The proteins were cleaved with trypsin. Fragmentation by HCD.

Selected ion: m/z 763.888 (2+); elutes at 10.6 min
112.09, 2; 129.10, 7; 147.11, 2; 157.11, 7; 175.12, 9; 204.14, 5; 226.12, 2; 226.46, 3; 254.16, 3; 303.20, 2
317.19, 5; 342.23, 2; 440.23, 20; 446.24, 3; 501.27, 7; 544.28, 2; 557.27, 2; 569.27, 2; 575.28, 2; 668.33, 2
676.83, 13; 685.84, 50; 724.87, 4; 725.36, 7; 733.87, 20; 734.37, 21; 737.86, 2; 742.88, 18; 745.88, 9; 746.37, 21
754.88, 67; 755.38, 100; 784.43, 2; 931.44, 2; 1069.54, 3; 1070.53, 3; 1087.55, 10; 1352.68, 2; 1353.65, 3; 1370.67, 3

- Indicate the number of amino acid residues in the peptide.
  Number of residues: 13.

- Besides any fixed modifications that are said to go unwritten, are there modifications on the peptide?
  No, there is none to report.

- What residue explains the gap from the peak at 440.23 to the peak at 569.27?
  The distance between the peaks is 129.04, which fits the residue mass of glutamate (E), 129.04.

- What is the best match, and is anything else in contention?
  RPADENIREEAAR
Est. probability: 99%

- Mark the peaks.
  {"175.12": "y1", "317.19": "y3", "446.24": "y4", "575.28": "y5", "1087.55": "y9", "544.28": "y9++", "1370.67": "y12", "685.84": "y12++", "254.16": "b2", "440.23": "b4", "569.27": "b5", "676.83": "b12++", "157.11": "y1-H2O", "557.27": "y5-H2O", "1069.54": "y9-H2O", "1070.53": "y9-NH3", "1353.65": "y12-NH3", "668.33": "b12-NH3++", "754.88": "parent-H2O++", "755.38": "parent-NH3++", "112.09": "Imm-R-NH3"}